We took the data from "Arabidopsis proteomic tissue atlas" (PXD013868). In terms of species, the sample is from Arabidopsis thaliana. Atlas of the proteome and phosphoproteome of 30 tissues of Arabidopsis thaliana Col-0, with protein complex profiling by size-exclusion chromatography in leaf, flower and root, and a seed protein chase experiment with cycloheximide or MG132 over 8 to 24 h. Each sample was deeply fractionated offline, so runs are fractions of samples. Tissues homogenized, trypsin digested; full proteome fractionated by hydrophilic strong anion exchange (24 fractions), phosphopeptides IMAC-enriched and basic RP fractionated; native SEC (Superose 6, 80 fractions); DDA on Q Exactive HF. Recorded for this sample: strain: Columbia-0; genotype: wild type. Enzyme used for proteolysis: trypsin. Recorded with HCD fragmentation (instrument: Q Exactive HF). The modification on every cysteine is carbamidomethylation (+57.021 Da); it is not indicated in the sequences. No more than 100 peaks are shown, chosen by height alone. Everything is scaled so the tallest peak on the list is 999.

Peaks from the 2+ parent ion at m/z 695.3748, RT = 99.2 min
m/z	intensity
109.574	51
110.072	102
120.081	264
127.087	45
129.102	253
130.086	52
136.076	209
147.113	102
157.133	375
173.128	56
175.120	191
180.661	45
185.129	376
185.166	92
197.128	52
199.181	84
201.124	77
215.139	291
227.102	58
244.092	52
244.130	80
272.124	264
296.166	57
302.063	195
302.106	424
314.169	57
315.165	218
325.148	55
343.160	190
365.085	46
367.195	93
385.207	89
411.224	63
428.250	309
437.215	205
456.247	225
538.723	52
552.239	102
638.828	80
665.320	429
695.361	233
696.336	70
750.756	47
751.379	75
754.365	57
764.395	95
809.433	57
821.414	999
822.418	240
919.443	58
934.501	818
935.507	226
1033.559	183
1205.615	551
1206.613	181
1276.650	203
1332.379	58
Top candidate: IAN(deam)GVLGVIDFDR (confidence 0.98)
PTMs: deamidation on N3
Calculated mass: 1388.7300 Da
Intensity explained: 65%
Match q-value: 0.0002
Observed mass: 1388.735 Da
Peak assignments: 120.081 is imm(F); 157.133 is a2; 175.120 is y1; 185.129 is b2; 244.092 is int. AN(deam)G; 272.124 is int. N(deam)GV; 343.160 is int. AN(deam)GV; 385.207 is int. N(deam)GVL; 428.250 is a5; 437.215 is y3; 456.247 is b5; 552.239 is y4; 638.828 is y12++; 665.320 is y5; 764.395 is y6; 821.414 is y7; 822.418 is y7 13C; 934.501 is y8; 935.507 is y8 13C; 1033.559 is y9; 1205.615 is y11; 1206.613 is y11 13C; 1276.650 is y12